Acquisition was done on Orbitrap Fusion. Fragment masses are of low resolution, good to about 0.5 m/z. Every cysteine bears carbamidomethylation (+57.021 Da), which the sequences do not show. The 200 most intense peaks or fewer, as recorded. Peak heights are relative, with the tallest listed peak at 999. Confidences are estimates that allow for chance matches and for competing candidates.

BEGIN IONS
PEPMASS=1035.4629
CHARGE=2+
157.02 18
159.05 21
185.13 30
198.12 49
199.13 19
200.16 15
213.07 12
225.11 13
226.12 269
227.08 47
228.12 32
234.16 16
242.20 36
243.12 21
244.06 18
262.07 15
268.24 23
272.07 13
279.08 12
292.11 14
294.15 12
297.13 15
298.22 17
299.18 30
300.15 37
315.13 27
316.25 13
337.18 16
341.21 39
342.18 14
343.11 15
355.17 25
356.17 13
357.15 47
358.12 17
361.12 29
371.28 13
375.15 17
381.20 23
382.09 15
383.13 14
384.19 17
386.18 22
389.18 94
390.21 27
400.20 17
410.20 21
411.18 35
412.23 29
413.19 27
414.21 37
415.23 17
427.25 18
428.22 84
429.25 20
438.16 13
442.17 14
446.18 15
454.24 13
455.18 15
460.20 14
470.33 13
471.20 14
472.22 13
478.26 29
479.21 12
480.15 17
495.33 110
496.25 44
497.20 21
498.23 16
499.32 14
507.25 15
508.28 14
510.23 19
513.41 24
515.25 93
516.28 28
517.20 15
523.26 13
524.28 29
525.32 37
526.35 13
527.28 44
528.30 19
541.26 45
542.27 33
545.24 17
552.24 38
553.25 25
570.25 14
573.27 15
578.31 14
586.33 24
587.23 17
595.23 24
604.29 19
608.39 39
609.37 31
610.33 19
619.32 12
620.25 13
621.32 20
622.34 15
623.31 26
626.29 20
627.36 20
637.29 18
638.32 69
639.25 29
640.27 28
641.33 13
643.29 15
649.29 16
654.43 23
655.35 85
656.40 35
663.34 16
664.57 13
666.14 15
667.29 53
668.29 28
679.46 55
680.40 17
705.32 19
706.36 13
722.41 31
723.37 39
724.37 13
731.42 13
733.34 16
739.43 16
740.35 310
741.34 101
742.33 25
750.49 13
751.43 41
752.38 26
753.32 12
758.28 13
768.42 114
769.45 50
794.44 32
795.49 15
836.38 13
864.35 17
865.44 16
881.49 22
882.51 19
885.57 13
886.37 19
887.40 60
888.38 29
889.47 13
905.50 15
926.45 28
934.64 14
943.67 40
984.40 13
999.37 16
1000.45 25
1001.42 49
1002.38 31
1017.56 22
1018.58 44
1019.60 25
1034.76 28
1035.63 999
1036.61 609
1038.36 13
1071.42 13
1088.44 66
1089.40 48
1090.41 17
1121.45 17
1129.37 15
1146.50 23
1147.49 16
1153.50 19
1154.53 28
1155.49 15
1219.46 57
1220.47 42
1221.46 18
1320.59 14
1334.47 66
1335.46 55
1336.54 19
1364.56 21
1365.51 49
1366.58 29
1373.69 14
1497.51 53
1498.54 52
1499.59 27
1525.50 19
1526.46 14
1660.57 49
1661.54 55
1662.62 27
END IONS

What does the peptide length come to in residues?
Its length is 17 residues.

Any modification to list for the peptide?
Yes, modified as follows: a heavy SILAC label on K17.

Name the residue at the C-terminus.
That is lysine (K).

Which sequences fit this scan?
IAPQYYDMSNFPQCEAK(+8.01) (very strong)

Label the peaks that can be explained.
740.35 [y6], 226.12 [y2], 741.34 [y6 13C], 515.25 [y4], 1334.47 [y11], 1088.44 [y9], 887.40 [y7], 1219.46 [y10], 1335.46 [y11 13C], 1661.54 [y13 13C], 1497.51 [y12], 1498.54 [y12 13C], 1001.42 [y8], 1660.57 [y13], 1089.40 [y9 13C], 1220.47 [y10 13C], 1002.38 [y8 13C], 185.13 [b2], 888.38 [y7 13C], 516.28 [y4 13C], 355.17 [y3], 410.20 [b4], 157.02 [a2], 545.24 [a5], 337.18 [y3-H2O], 573.27 [b5], 643.29 [y5], 984.40 [y8-NH3], 1071.42 [y9-NH3]

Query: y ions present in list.
y2, y3, y4, y5, y6, y7, y8, y9, y10, y11, y12 and y13.

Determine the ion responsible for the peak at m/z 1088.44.
Identity of m/z 1088.44: y9 - the last 9 residues (SNFPQCEAK), charge 1+.

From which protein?
ATP-dependent RNA helicase DHX15 (DHX15, O43143), residues 761 to 777.

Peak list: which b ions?
b2, b4 and b5.